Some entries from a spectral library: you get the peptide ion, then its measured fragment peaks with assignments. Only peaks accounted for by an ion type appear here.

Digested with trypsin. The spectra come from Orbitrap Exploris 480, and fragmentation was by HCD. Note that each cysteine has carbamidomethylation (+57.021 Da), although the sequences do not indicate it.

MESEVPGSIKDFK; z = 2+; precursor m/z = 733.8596
#1 mz:104.053 int:12 (immonium M)
#2 mz:129.102 int:11 (y1-H2O)
#3 mz:147.113 int:6 (y1)
#4 mz:217.082 int:10 (internal ES)
#5 mz:233.095 int:11 (a2)
#6 mz:261.090 int:21 (b2)
#7 mz:294.181 int:9 (y2)
#8 mz:316.151 int:9 (internal SEV)
#9 mz:346.126 int:4 (internal ESE)
#10 mz:348.122 int:6 (b3)
#11 mz:445.192 int:4 (internal ESEV)
#12 mz:459.154 int:11 (b4-H2O)
#13 mz:477.164 int:20 (b4)
#14 mz:537.305 int:4 (y4)
#15 mz:548.237 int:8 (a5)
#16 mz:558.222 int:5 (b5-H2O)
#17 mz:576.232 int:5 (b5)
#18 mz:598.322 int:6 (internal PGSIKD)
#19 mz:873.488 int:5 (y8-H2O)
#20 mz:891.493 int:100 (y8)
#21 mz:990.564 int:10 (y9)
#22 mz:1206.638 int:15 (y11)
Chance of being right: 0.90

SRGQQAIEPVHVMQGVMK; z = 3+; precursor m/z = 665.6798
#1 mz:102.055 int:17 (immonium E)
#2 mz:104.053 int:21 (immonium M)
#3 mz:110.071 int:67 (immonium H)
#4 mz:129.102 int:63 (y1-H2O)
#5 mz:130.086 int:23 (y1-NH3)
#6 mz:147.113 int:55 (y1)
#7 mz:278.153 int:68 (y2)
#8 mz:314.661 int:26 (b6++)
#9 mz:465.239 int:75 (y8++)
#10 mz:563.298 int:61 (y10++)
#11 mz:602.315 int:59 (b11++)
#12 mz:628.317 int:49 (b6)
#13 mz:651.849 int:32 (b12++)
#14 mz:659.675 int:17 (p-H2O+++)
#15 mz:660.010 int:23 (p-NH3+++)
#16 mz:693.341 int:44 (y6)
#17 mz:741.401 int:36 (b7)
#18 mz:792.411 int:50 (y7)
#19 mz:809.908 int:59 (b15++)
#20 mz:859.446 int:50 (b16++)
#21 mz:870.443 int:100 (b8)
#22 mz:929.468 int:47 (y8)
#23 mz:1038.565 int:18 (a10)
#24 mz:1066.566 int:62 (b10)
#25 mz:1125.592 int:41 (y10)
Chance of being right: 0.99

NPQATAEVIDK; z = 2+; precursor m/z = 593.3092
#1 mz:101.071 int:30 (immonium Q)
#2 mz:129.102 int:69 (y1-H2O)
#3 mz:130.086 int:23 (y1-NH3)
#4 mz:147.113 int:53 (y1)
#5 mz:184.108 int:17 (a2)
#6 mz:195.076 int:16 (b2-NH3)
#7 mz:212.103 int:15 (b2)
#8 mz:226.119 int:26 (internal PQ)
#9 mz:262.140 int:38 (y2)
#10 mz:323.134 int:25 (b3-NH3)
#11 mz:328.187 int:26 (internal VID)
#12 mz:340.162 int:23 (b3)
#13 mz:375.224 int:22 (y3)
#14 mz:474.292 int:18 (y4)
#15 mz:478.757 int:23 (y9-H2O++)
#16 mz:527.776 int:17 (y10-NH3++)
#17 mz:536.288 int:96 (y10++)
#18 mz:584.308 int:28 (p-H2O++)
#19 mz:603.337 int:18 (y5)
#20 mz:674.374 int:37 (y6)
#21 mz:775.423 int:71 (y7)
#22 mz:846.457 int:100 (y8)
#23 mz:957.487 int:16 (y9-NH3)
#24 mz:974.516 int:29 (y9)
Chance of being right: 0.99

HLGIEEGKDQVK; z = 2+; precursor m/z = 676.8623
#1 mz:110.071 int:60 (immonium H)
#2 mz:129.102 int:26 (y1-H2O)
#3 mz:147.113 int:14 (y1)
#4 mz:223.155 int:55 (a2)
#5 mz:246.182 int:7 (y2)
#6 mz:251.150 int:91 (b2)
#7 mz:308.172 int:8 (b3)
#8 mz:374.240 int:6 (y3)
#9 mz:421.256 int:12 (b4)
#10 mz:550.300 int:7 (b5)
#11 mz:554.275 int:7 (b10++)
#12 mz:595.300 int:6 (b11-NH3++)
#13 mz:603.810 int:11 (b11++)
#14 mz:608.332 int:19 (y11++)
#15 mz:667.858 int:28 (p-H2O++)
#16 mz:674.385 int:10 (y6)
#17 mz:679.336 int:7 (b6)
#18 mz:803.424 int:9 (y7)
#19 mz:932.466 int:19 (y8)
#20 mz:979.485 int:10 (b9)
#21 mz:1045.557 int:7 (y9)
#22 mz:1102.573 int:100 (y10)
#23 mz:1107.542 int:6 (b10)
#24 mz:1206.605 int:7 (b11)
#25 mz:1215.663 int:22 (y11)
Chance of being right: 0.99